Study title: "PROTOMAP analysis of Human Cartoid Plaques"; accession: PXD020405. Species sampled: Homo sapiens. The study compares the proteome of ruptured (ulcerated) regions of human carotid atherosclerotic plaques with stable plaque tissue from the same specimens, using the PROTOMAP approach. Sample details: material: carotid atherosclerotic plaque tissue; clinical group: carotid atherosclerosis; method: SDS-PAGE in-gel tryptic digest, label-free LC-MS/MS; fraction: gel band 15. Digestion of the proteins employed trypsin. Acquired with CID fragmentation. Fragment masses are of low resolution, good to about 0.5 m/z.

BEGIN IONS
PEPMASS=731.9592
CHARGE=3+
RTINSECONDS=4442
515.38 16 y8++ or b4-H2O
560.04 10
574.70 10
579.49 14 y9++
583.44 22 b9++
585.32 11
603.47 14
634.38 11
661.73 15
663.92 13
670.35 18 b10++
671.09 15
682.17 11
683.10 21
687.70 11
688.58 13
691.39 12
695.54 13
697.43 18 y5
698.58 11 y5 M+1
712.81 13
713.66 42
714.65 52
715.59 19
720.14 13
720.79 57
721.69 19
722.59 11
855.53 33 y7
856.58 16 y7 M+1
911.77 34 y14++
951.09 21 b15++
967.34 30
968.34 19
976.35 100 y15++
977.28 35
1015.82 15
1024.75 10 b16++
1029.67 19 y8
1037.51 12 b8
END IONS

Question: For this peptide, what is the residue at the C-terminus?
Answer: Lysine (K)

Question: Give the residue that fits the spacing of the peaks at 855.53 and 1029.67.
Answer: A difference of 174.14 is observed; it matches cysteine (C) with propionamide, residue mass 174.05.

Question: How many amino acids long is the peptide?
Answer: The peptide has 17 residues.

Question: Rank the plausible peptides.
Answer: DQEC[+57.0215]DKFNQC[+71.0371]GTC[+57.0215]NEFK [90%]

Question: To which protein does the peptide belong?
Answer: Cathepsin Z (CTSZ, Q9UBR2), residues 161 to 177.

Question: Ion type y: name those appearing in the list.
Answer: y5, y7, y8, y9, y14 and y15.

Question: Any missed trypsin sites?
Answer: The number of missed sites is 1: after K6.

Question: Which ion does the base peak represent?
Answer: m/z 976.35 corresponds to y15++, i.e. the last 15 residues (ECDKFNQCGTCNEFK), charge 2+.